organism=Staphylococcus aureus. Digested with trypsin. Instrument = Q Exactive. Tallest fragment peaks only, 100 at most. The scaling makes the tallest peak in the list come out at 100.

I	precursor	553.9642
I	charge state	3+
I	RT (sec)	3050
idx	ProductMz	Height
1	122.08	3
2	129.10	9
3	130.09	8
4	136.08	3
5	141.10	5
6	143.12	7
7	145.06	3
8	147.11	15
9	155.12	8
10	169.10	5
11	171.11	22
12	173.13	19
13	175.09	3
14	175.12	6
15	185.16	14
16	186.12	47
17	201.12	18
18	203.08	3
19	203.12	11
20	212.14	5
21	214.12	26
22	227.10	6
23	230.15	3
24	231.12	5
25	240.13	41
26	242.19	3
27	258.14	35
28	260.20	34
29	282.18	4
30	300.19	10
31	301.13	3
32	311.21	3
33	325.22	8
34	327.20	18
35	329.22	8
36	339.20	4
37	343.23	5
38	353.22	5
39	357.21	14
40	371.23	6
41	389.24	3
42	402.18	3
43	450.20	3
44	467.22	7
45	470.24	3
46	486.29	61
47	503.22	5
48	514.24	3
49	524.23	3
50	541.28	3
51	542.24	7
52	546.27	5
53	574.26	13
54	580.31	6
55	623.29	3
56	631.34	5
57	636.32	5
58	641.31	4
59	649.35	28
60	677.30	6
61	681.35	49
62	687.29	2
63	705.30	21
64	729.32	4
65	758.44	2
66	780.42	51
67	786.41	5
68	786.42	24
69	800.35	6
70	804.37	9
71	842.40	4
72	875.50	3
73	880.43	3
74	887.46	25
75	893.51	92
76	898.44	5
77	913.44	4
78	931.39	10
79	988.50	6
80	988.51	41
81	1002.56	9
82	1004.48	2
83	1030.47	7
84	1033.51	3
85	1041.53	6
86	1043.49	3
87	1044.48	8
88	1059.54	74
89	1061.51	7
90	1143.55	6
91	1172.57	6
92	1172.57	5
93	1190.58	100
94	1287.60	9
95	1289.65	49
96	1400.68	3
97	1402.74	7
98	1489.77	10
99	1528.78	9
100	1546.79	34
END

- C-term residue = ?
  The residue is lysine (K).

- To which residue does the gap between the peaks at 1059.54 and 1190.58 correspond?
  The gap amounts to 131.04; the matching residue is methionine (M) at residue mass 131.04.

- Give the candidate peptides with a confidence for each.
  #1 IGSLVMATTHYPELK, probability 99%

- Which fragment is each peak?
  147.11 y1, 260.20 y2, 389.24 y3, 486.29 y4, 649.35 y5, 786.42 y6, 887.46 y7, 988.51 y8, 1059.54 y9, 1190.58 y10, 1289.65 y11, 1402.74 y12, 1489.77 y13, 1546.79 y14, 171.11 b2, 258.14 b3, 371.23 b4, 636.32 b12²⁺, 1400.68 b13, 129.10 y1-H2O, 130.09 y1-NH3, 242.19 y2-H2O, 631.34 y5-H2O, 1041.53 y9-H2O, 1172.57 y10-H2O, 1528.78 y14-H2O, 240.13 b3-H2O, 353.22 b4-H2O, 143.12 a2, 230.15 a3, 343.23 a4, 145.06 int GS, 173.13 int SL-CO, 175.09 int MA-CO, 201.12 int SL, 203.08 int MA, 203.12 int VM-CO, 227.10 int PE, 231.12 int VM, 282.18 int SLV-H2O, 300.19 int SLV, 301.13 int HY, 357.21 int GSLV, 402.18 int THY, 503.22 int TTHY, 136.08 Y immonium